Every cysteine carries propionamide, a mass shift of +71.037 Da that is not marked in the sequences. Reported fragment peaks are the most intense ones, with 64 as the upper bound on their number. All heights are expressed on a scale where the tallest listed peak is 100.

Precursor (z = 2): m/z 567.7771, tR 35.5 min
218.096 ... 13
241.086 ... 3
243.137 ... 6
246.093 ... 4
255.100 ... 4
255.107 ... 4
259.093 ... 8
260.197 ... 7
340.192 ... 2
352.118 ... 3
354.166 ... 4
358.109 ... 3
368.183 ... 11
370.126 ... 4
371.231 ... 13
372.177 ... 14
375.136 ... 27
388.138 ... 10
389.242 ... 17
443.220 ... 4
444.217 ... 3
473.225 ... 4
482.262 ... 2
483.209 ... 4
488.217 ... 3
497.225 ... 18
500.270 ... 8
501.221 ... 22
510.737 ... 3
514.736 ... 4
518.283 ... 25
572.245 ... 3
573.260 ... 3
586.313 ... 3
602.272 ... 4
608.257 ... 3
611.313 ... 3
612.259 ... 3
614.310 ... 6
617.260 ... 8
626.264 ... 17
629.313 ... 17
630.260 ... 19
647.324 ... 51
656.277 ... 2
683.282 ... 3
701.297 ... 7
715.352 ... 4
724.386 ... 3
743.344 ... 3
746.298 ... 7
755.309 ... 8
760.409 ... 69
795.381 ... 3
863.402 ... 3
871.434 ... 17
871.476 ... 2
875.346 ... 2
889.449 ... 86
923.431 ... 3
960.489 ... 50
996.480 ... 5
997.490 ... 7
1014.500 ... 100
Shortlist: {"CAELEEELK": "very strong"}
Molecular formula: C47H79N11O19S; Share of listed intensity explained: 62%; Backbone bonds with an ion: 7 of 8; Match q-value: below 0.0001; Protein: Tropomyosin alpha-1 chain (TPM1, P09493); Location: 190-198; Taxon: Homo sapiens; Precursor neutral mass: 1133.540 Da
Fragment assignments: {"a2": 218.096, "b2": 246.093, "internal EE": 259.093, "y2": 260.197, "internal ELE-H2O": 354.166, "internal EEE-H2O": 370.126, "y3-H2O": 371.231, "internal ELE": 372.177, "b3": 375.136, "internal EEE": 388.138, "y3": 389.242, "b4": 488.217, "y4-H2O": 500.270, "internal ELEE": 501.221, "y4": 518.283, "b5": 617.260, "y5-H2O": 629.313, "y5": 647.324, "b6": 746.298, "y6": 760.409, "y7-H2O": 871.434, "b7": 875.346, "y7": 889.449, "y8": 960.489}

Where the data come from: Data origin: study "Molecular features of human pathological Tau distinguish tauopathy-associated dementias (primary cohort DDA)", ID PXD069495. The sample originates from Homo sapiens. Conditions of this sample: material: cerebral cortex; clinical group: Alzheimer disease; extract: sarkosyl-insoluble fraction. The digesting enzyme was trypsin. Mass spectrometer: timsTOF Pro.